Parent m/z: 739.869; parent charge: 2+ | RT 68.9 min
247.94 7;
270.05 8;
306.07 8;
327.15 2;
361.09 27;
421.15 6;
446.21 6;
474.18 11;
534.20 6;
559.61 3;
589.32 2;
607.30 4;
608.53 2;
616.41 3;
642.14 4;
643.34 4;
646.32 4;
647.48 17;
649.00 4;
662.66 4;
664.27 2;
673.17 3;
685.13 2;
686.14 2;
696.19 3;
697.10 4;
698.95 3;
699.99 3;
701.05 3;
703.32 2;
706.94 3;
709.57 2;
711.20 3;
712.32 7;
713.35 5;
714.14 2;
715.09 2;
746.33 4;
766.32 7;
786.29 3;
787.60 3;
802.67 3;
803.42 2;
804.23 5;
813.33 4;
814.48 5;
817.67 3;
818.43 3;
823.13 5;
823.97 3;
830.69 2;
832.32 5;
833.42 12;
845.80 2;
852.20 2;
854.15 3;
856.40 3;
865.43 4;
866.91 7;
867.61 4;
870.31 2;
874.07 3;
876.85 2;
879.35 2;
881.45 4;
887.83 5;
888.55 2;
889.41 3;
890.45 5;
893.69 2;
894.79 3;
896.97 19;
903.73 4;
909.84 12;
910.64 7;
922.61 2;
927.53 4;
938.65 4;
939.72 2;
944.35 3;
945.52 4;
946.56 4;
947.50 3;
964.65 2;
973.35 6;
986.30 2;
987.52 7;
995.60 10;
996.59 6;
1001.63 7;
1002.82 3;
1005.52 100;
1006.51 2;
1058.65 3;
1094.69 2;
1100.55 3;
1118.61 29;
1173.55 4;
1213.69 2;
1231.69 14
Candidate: SC[Carbamidomethyl]LIN[Deamidated]GSVLLDMR
Probability correct: 99%
Calculated monoisotopic mass: 1477.7269 Da | Bonds covered: 10 of 12 | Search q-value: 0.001 | Order not shown by the fragments: S1-C2, M12-R13
Ions assigned: 306.07: y2+; 421.15: y3+; 534.20: y4+; 647.48: y5+; 746.33: y6+; 833.42: y7+; 890.45: y8+; 1005.52: y9+; 1118.61: y10+; 1231.69: y11+; 247.94: b2+; 361.09: b3+; 474.18: b4+; 589.32: b5+; 646.32: b6+; 832.32: b8+; 945.52: b9+; 1058.65: b10+; 1173.55: b11+; 987.52: y9-H2O+; 1100.55: y10-H2O+; 1213.69: y11-H2O+; 1006.51: y9+ 13C

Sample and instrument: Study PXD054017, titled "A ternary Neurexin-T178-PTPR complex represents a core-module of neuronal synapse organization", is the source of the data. Species in the dataset: Mus musculus and Rattus norvegicus. The sample: material: brain membrane fraction; treatment: affinity purification with anti-TAFA2; method: Orbitrap Elite, CID top10. Protein digestion was performed with trypsin. Fragmentation | CID. Fragment m/z values are accurate only to about 0.5.